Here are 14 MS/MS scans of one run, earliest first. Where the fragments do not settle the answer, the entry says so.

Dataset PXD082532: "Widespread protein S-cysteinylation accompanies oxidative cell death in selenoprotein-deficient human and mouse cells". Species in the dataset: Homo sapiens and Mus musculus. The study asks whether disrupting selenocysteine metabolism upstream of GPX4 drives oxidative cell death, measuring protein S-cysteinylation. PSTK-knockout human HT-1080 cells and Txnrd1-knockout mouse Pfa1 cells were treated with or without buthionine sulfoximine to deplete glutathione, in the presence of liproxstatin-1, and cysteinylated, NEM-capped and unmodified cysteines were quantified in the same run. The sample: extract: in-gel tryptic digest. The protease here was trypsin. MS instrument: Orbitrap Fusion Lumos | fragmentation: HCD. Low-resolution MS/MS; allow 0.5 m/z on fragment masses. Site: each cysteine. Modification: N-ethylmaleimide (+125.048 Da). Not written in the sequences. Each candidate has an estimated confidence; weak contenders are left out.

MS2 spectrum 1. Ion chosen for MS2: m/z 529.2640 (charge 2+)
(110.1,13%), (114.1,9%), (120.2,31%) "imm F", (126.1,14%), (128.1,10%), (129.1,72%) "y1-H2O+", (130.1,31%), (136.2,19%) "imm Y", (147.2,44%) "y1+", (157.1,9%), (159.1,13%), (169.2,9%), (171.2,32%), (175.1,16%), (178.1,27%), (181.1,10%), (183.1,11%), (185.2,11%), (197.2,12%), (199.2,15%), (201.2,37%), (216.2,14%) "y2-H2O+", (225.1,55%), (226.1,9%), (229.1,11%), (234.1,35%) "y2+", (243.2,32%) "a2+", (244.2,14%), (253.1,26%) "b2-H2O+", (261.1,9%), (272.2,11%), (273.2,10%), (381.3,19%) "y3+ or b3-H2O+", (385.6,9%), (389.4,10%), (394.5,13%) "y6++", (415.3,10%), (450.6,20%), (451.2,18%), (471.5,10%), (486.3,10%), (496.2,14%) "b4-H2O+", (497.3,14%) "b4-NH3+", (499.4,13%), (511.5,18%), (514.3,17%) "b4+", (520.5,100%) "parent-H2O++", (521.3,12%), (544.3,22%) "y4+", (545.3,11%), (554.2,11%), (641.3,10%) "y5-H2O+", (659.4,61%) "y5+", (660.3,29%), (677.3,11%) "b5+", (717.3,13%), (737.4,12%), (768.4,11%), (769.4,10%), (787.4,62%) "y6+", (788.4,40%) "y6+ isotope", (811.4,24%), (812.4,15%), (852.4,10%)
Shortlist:
#1 [+42.0106]-DLKDYFSK | 80%

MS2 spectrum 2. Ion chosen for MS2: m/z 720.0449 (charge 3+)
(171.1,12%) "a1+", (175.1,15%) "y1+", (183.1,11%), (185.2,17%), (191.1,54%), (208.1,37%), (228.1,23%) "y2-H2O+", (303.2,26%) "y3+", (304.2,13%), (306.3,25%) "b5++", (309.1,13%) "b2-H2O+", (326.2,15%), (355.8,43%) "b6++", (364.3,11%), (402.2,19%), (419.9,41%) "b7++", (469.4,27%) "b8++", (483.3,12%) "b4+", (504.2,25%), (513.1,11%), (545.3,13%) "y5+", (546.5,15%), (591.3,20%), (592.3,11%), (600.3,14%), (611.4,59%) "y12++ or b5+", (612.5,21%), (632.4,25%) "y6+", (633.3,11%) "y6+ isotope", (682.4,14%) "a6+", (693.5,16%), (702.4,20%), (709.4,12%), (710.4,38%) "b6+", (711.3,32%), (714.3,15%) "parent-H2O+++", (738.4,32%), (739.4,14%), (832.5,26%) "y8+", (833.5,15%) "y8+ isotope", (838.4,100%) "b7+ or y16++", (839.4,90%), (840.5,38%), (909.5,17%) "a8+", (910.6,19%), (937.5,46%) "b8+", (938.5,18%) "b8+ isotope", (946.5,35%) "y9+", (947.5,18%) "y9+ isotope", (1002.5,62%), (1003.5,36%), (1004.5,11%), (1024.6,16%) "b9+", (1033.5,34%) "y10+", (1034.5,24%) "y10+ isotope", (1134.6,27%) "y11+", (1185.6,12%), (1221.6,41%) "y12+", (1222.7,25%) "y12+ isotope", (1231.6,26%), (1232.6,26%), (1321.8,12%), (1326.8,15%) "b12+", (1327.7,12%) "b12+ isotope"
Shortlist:
#1 [+42.0106]-RQGVQVQVSTSNISSLEGAR | 85%
Theoretical neutral mass: 2157.1138 Da | Matched intensity: 54% | Bond coverage: 13 of 19 | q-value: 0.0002 | From protein: Fatty acid synthase (FASN, P49327) | Organism: Homo sapiens

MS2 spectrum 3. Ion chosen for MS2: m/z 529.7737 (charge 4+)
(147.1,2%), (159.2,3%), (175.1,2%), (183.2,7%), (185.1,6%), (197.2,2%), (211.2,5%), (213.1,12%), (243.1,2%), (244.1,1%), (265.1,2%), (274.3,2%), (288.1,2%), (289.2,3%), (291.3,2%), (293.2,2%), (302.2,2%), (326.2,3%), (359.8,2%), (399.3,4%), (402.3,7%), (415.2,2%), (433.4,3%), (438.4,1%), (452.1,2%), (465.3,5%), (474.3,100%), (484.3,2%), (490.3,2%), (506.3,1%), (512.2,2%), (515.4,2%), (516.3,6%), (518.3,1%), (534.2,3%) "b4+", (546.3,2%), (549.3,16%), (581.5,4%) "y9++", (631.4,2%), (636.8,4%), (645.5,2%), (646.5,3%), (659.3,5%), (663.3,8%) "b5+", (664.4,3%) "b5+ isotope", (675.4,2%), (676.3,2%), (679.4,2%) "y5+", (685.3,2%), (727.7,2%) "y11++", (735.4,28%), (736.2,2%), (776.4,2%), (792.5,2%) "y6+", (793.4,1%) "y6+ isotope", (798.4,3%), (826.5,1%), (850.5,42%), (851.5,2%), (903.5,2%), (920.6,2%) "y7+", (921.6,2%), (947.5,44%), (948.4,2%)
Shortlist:
#1 [+42.0106]-RFSTEYELQQLEQFKK | 35%

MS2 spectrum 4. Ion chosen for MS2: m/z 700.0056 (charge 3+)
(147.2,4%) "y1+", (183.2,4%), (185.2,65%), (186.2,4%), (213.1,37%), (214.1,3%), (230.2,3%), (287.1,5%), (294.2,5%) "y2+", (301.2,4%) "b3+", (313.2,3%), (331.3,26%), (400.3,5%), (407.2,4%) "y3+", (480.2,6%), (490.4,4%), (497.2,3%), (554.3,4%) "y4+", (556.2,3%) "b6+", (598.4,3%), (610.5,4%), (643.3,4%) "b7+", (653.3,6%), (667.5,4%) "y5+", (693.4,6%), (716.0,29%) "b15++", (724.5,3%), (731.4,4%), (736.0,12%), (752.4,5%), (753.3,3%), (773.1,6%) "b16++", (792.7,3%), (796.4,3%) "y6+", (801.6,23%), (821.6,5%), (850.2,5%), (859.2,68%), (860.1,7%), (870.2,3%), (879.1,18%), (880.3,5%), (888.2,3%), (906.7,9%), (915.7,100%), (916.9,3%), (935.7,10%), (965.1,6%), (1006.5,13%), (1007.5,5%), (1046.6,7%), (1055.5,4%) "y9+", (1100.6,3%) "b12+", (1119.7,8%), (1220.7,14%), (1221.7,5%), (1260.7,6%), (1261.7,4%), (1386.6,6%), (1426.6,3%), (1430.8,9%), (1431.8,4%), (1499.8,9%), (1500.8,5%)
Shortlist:
#1 N[+0.9840]GQLAASVETAGDSELFLM[+15.9949]K | 85%
Theoretical neutral mass: 2096.9936 Da | Matched intensity: 12% | Bond coverage: 11 of 19 | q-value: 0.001

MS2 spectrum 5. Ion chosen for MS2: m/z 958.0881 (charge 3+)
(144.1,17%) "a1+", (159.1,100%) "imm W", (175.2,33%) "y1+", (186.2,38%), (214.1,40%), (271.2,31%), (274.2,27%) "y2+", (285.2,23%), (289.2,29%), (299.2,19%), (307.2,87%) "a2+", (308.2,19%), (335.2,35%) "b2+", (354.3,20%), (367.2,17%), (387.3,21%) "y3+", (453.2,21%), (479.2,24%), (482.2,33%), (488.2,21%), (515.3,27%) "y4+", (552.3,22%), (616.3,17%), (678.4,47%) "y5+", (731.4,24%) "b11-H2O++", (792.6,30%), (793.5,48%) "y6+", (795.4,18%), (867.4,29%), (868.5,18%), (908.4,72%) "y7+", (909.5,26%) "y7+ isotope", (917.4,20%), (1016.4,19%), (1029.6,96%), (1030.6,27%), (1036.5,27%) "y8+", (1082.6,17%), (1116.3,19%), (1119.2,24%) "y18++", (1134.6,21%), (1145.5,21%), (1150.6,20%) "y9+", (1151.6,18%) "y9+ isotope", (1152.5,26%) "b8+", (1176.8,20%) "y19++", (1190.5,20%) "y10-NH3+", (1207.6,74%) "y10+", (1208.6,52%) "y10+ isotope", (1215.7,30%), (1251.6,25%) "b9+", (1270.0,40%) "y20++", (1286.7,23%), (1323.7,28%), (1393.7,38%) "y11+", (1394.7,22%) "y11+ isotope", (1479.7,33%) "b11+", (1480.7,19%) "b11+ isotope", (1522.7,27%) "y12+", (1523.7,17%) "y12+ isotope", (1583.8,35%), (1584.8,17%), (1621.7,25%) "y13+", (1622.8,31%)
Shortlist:
#1 [+42.0106]-EYWDYESHVVEWGNQDDYQLVR | 70%

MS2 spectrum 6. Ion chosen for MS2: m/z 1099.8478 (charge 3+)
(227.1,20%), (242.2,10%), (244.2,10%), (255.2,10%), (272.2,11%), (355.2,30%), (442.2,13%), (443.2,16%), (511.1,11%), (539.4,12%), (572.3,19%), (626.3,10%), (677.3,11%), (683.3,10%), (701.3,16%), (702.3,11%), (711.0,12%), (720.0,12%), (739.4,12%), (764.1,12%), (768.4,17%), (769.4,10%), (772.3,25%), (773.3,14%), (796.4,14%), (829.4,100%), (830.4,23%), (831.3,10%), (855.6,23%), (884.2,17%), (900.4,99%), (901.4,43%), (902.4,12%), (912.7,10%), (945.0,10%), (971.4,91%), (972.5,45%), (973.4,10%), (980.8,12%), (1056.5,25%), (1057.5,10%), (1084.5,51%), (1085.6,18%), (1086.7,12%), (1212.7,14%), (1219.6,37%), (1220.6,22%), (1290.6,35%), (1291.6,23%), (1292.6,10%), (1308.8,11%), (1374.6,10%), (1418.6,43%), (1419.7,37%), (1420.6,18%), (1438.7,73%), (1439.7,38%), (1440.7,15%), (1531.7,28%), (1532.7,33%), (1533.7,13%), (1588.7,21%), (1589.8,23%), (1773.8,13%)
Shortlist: none found

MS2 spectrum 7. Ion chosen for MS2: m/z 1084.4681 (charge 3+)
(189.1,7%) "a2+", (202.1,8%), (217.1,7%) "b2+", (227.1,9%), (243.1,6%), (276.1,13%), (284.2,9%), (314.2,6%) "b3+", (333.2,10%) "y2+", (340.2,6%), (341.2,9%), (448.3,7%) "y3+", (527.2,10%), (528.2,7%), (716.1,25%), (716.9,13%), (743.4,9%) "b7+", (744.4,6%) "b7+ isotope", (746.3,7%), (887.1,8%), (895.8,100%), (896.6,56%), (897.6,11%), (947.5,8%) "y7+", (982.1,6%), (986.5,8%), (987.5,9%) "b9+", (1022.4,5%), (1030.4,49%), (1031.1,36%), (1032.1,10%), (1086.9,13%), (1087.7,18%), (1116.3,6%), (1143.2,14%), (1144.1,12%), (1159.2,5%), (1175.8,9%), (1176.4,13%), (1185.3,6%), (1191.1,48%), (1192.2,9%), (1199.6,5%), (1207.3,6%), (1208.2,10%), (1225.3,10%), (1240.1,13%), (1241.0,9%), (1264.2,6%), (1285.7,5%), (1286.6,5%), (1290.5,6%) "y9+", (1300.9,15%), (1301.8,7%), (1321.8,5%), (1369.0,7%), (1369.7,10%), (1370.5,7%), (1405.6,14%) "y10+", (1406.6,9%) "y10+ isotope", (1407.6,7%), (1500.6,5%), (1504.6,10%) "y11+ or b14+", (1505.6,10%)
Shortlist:
#1 SEPDKADPFSFEGPEIVDCDGCTIDWK selected as M+1 | 90%
Theoretical neutral mass: 3249.3795 Da | Matched intensity: 13% | Bond coverage: 9 of 26 | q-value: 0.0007

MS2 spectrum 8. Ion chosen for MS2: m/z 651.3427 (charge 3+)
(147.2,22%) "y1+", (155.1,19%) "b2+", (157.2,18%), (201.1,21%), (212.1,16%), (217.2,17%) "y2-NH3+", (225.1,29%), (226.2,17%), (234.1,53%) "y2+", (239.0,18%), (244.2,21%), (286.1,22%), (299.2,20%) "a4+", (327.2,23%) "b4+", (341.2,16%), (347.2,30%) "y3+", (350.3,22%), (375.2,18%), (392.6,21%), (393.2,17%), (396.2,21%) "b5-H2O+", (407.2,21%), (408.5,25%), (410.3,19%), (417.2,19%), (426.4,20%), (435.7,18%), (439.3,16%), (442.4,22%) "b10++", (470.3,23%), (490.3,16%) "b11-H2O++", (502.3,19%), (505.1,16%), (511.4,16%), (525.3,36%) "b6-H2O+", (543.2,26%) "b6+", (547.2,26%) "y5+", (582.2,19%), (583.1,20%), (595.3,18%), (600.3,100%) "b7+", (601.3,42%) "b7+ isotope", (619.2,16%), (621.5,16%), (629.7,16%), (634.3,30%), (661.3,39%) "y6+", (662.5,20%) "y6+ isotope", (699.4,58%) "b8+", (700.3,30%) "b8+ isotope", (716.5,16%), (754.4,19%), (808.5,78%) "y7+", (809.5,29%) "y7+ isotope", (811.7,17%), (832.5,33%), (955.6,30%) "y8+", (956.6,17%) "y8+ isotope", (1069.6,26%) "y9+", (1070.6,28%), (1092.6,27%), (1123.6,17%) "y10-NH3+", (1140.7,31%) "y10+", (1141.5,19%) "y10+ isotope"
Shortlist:
#1 [+26.0157]-AGATSEGVLANFFNSLLSK | 85%
Theoretical neutral mass: 1951.0051 Da | Matched intensity: 54% | Bond coverage: 14 of 18 | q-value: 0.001

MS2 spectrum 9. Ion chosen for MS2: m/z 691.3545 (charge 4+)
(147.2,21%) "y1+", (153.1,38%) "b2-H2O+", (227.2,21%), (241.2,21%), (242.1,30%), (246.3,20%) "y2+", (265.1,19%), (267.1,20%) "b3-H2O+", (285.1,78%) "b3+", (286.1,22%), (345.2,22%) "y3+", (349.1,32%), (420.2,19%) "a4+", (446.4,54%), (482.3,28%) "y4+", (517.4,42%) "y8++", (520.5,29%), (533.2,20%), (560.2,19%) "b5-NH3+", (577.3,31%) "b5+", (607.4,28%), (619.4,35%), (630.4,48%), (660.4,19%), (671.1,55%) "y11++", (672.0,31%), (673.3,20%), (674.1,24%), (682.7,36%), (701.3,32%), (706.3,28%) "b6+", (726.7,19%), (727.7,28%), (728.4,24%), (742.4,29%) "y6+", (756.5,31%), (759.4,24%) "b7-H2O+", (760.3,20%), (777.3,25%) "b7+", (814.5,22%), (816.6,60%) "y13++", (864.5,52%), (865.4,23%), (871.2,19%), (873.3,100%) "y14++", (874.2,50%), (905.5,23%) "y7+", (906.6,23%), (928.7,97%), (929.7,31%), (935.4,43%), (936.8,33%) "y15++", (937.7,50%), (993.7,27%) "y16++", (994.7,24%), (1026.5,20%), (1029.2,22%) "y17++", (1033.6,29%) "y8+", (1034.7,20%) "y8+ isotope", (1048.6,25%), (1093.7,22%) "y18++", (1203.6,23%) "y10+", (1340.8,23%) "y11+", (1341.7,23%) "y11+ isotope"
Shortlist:
#1 [+42.0106]-AGNYEEALQLYQHAVQYFLHVVK | 40%

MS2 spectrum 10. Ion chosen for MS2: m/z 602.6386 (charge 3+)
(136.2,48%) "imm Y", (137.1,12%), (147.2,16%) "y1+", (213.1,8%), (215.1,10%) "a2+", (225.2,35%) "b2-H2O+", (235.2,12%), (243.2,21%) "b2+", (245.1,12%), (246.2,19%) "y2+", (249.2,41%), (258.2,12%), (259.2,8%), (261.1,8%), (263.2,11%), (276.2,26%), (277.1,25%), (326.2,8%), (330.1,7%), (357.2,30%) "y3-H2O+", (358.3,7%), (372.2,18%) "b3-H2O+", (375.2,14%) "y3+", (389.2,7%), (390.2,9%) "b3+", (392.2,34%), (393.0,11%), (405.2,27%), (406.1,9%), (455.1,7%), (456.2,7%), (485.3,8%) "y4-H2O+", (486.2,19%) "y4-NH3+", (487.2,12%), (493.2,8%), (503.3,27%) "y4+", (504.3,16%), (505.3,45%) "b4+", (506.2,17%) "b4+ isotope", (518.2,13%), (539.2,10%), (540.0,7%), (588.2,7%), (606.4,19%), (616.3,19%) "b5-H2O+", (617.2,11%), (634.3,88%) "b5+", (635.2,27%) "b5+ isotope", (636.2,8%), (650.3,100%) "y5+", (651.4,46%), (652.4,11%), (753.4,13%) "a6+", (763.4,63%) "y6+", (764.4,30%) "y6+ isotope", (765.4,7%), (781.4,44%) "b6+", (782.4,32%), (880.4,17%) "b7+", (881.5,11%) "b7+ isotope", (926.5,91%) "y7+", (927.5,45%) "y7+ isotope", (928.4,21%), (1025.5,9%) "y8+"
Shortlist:
#1 [+42.0106]-ISFDEFVYIFQEVK | 90%
Theoretical neutral mass: 1804.8924 Da | Matched intensity: 63% | Bond coverage: 12 of 13 | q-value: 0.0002 | From protein: Plastin-3 (PLS3, P13797) | Organism: Homo sapiens

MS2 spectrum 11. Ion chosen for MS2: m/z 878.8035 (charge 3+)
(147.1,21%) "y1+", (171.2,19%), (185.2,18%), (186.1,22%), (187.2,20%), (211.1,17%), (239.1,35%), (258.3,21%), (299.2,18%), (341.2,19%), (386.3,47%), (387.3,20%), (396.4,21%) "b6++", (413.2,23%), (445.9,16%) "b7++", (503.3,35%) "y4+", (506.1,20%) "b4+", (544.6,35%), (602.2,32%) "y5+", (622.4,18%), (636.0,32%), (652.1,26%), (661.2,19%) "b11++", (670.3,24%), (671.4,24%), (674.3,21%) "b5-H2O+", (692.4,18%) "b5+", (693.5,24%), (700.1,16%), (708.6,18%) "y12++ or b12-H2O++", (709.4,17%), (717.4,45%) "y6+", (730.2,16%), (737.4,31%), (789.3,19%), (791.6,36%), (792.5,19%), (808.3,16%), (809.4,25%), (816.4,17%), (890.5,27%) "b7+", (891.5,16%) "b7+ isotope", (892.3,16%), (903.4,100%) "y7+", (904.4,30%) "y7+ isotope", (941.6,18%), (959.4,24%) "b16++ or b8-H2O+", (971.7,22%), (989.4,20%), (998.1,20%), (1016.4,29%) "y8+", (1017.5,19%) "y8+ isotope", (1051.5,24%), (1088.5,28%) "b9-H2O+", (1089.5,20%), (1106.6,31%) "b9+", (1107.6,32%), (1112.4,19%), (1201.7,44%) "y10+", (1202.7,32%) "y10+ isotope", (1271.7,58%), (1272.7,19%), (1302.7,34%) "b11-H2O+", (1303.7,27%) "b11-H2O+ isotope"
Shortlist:
#1 [+42.0106]-LHVNWVVSELTLGQIWDVDLQK | 65%

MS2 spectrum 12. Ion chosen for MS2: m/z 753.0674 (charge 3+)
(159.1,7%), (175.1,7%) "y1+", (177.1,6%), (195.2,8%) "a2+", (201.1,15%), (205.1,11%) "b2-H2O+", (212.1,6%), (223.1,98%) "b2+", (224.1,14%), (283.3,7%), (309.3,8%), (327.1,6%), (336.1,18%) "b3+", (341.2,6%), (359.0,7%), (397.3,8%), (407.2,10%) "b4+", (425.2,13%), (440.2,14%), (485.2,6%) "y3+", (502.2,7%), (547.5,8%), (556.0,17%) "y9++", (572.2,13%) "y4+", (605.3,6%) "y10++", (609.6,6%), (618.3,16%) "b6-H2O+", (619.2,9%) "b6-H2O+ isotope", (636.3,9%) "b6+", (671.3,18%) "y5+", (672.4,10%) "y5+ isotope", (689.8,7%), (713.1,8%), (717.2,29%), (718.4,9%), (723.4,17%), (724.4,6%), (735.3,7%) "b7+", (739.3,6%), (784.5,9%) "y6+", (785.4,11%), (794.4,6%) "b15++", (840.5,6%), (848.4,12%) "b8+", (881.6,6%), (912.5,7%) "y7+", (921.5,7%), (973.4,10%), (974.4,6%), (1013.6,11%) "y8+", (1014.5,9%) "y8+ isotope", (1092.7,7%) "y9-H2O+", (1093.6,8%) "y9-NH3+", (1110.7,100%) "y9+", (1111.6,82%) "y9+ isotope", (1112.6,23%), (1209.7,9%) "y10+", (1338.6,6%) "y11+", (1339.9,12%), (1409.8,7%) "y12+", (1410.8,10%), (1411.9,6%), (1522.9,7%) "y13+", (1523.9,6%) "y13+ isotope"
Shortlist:
#1 EALAQTVLAEVPTQLVSYFR with a sodium ion in place of a proton (+21.982 Da) (unlocalised) | 90%
From protein: Copine-1 (CPNE1, Q99829) | Organism: Homo sapiens

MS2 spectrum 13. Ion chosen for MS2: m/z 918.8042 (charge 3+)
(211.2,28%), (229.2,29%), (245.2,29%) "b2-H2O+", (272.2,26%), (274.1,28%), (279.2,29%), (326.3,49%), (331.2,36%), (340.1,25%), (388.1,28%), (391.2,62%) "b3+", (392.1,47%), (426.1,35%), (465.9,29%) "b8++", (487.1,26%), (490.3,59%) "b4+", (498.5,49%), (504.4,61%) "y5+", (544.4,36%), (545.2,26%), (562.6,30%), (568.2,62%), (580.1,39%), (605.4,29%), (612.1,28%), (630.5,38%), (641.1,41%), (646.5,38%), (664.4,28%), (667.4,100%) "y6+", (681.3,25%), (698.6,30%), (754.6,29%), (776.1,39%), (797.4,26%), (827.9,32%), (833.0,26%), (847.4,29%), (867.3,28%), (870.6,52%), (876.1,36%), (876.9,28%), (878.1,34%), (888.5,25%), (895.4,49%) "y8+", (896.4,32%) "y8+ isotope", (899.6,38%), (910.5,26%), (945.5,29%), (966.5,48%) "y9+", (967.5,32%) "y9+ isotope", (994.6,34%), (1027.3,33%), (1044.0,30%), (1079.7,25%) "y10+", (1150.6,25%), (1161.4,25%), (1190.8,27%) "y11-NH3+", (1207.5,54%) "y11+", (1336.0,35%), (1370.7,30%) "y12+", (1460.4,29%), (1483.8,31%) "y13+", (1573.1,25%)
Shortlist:
#1 [+42.0106]-YGQVTPLEIDILYQLADLYNASGR | 40%

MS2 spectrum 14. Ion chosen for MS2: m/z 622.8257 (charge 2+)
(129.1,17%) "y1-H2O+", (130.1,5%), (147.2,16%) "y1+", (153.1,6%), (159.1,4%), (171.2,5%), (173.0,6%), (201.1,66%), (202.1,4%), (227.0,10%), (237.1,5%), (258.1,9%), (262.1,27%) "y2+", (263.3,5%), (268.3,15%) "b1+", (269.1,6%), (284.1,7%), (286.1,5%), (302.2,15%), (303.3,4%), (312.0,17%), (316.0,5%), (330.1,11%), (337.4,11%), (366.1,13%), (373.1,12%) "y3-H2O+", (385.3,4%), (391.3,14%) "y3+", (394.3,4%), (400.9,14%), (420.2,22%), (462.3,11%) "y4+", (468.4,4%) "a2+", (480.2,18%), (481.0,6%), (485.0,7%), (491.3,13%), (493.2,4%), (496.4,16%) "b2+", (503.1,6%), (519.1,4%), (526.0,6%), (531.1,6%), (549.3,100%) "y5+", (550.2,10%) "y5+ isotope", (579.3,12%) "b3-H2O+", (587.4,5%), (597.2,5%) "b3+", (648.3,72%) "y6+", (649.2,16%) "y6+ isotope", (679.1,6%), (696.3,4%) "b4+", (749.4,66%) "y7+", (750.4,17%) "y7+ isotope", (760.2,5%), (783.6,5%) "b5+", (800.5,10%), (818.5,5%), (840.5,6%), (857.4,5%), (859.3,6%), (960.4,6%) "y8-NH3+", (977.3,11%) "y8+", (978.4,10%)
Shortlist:
#1 [+210.1984]-GCTVSAEDK | 90%
Theoretical neutral mass: 1243.6370 Da | Matched intensity: 54% | Bond coverage: 8 of 8